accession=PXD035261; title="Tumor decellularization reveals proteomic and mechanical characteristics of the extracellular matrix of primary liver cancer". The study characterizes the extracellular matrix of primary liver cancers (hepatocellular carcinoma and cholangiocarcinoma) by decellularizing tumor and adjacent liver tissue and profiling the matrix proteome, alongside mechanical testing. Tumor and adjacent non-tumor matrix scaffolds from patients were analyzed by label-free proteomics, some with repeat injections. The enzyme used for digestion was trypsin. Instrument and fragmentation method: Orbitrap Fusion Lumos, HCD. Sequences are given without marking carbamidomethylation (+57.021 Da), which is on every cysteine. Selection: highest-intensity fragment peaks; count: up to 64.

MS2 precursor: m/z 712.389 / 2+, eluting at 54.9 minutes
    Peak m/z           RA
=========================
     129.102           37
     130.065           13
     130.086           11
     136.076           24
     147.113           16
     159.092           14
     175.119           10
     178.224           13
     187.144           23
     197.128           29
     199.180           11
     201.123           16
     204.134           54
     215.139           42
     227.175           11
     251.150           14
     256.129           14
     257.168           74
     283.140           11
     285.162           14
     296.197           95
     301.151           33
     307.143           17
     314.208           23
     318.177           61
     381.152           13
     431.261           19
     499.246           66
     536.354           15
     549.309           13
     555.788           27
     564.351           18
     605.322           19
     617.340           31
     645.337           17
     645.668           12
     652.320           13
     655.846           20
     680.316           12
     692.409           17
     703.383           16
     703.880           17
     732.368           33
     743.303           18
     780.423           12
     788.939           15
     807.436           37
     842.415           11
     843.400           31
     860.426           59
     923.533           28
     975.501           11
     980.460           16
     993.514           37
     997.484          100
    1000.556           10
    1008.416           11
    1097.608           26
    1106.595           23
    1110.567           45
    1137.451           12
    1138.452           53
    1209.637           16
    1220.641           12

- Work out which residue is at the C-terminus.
  The residue is lysine (K).

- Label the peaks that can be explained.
  147.11 -> y1 +K | 204.13 -> y2 +G | 318.18 -> y3 +N | 431.26 -> y4 +L | 617.34 -> y5 +W | 732.37 -> y6 +D | 860.43 -> y7 +Q | 997.48 -> y8 +H | 499.25 -> y8++ | 1110.57 -> y9 +L | 555.79 -> y9++ | 1209.64 -> y10 +V | 605.32 -> y10++ | 655.85 -> y11++ +T | 215.14 -> b2 +LT | 314.21 -> b3 +V | 564.35 -> b5 +LH | 692.41 -> b6 +Q | 807.44 -> b7 +D | 993.51 -> b8 +W | 1106.60 -> b9 +L | 1220.64 -> b10 +N | 129.10 -> y1-H2O | 130.09 -> y1-NH3 | 301.15 -> y3-NH3 | 842.42 -> y7-H2O | 843.40 -> y7-NH3 | 980.46 -> y8-NH3 | 197.13 -> b2-H2O | 296.20 -> b3-H2O | 975.50 -> b8-H2O | 187.14 -> a2 | 536.35 -> a5 | 703.38 -> parent-H2O++ | 703.88 -> parent-NH3++ | 201.12 -> TV internal | 251.15 -> LH internal | 381.15 -> HQD internal | 159.09 -> immonium W

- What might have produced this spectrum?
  {"LTVLHQDWLNGK": "99%"}